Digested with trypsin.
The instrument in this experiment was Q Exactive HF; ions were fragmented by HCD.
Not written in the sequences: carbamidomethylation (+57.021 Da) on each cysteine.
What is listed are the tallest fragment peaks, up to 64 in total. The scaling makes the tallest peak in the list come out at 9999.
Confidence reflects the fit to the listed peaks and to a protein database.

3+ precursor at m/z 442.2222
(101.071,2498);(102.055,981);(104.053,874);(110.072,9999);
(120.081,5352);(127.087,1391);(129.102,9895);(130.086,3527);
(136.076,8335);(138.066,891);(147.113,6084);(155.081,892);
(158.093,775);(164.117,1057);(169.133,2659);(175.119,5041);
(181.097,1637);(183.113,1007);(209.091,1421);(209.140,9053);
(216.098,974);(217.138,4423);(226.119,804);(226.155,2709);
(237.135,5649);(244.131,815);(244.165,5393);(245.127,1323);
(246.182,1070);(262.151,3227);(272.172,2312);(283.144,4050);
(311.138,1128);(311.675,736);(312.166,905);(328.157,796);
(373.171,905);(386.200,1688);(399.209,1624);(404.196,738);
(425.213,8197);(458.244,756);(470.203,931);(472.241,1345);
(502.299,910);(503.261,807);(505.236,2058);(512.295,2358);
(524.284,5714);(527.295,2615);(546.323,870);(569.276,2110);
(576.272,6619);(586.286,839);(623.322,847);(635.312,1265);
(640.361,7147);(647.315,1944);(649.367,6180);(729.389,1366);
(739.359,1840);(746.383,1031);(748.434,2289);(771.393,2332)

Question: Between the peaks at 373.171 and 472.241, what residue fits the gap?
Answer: Observed difference: 99.070. Matching residue: valine (V). Residue mass: 99.068.

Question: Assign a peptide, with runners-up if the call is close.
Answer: {"DKEVNSQVYSR": "very strong"}

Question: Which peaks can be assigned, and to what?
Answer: [(101.071, "immonium Q"), (102.055, "immonium E"), (136.076, "immonium Y"), (158.093, "y1-NH3"), (175.119, "y1"), (226.119, "b2-H2O"), (244.131, "b2"), (245.127, "y2-NH3"), (262.151, "y2"), (328.157, "b6-H2O++"), (373.171, "b3"), (425.213, "y3"), (472.241, "b4"), (524.284, "y4"), (586.286, "b5"), (635.312, "y5-NH3")]

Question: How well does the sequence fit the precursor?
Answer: Calculated m/z: 442.2212; error: +2.2 ppm.